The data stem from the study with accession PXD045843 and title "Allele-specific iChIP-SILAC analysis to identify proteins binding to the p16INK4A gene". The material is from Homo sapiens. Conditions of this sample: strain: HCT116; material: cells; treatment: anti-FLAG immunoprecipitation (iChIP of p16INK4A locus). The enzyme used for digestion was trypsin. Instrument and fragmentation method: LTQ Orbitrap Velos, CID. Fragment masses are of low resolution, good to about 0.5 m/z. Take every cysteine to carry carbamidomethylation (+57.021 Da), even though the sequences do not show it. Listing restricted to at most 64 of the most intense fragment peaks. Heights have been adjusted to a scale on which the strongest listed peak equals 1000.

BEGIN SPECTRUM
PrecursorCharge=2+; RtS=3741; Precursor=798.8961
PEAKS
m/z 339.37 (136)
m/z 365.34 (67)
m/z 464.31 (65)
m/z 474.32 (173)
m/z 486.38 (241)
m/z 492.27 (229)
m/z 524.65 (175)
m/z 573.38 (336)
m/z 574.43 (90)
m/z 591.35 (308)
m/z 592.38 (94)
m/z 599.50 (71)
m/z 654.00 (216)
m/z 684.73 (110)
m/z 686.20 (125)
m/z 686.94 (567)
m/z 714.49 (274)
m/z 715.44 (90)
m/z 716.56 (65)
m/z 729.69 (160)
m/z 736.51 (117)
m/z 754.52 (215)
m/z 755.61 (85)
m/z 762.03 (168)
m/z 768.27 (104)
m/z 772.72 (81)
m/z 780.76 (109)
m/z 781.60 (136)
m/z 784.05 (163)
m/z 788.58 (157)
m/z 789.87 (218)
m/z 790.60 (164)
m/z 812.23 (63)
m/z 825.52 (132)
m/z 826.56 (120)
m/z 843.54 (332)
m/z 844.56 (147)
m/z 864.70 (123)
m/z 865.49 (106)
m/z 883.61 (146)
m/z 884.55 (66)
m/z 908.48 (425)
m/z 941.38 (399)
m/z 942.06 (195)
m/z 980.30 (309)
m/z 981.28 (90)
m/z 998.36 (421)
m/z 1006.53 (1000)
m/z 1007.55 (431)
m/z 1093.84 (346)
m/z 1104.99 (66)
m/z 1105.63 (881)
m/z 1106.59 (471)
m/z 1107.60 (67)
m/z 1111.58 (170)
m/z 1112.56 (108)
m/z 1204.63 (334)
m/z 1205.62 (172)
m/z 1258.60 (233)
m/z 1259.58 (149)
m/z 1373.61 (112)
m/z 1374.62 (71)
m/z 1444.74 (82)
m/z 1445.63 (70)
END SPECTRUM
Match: GTAYVVYEDIFDAK[+6.0201] 99%
Modified residues: a heavy SILAC label on K14; Elemental formula: C68[13C]6H107N15O24; Theoretical neutral mass: 1595.7815 Da; Precursor mass error: -2.4 ppm; Matched intensity: 62%; Bond coverage: 10 of 13; Protein match: Splicing factor 3B subunit 6 (SF3B6, Q9Y3B4); Protein positions: 58-71; Taxon: Homo sapiens; Precursor neutral mass: 1595.778 Da; Residues whose order the peaks leave open: G1-Y4
Labelled peaks: 339.37 (y(3)), 365.34 (a(4)), 464.31 (a(5)), 474.32 (b(5)-H2O), 486.38 (y(4)), 492.27 (b(5)), 573.38 (b(6)-H2O), 574.43 (b(6)-H2O isotope), 591.35 (b(6)), 592.38 (b(6) isotope), 599.50 (y(5)), 714.49 (y(6)), 715.44 (y(6) isotope), 754.52 (b(7)), 755.61 (b(7) isotope), 789.87 (p-H2O²⁺), 843.54 (y(7)), 844.56 (y(7) isotope), 883.61 (b(8)), 884.55 (b(8) isotope), 998.36 (b(9)), 1006.53 (y(8)), 1007.55 (y(8) isotope), 1105.63 (y(9)), 1106.59 (y(9) isotope), 1111.58 (b(10)), 1112.56 (b(10) isotope), 1204.63 (y(10)), 1205.62 (y(10) isotope), 1258.60 (b(11)), 1259.58 (b(11) isotope), 1373.61 (b(12)), 1374.62 (b(12) isotope), 1444.74 (b(13)), 1445.63 (b(13) isotope)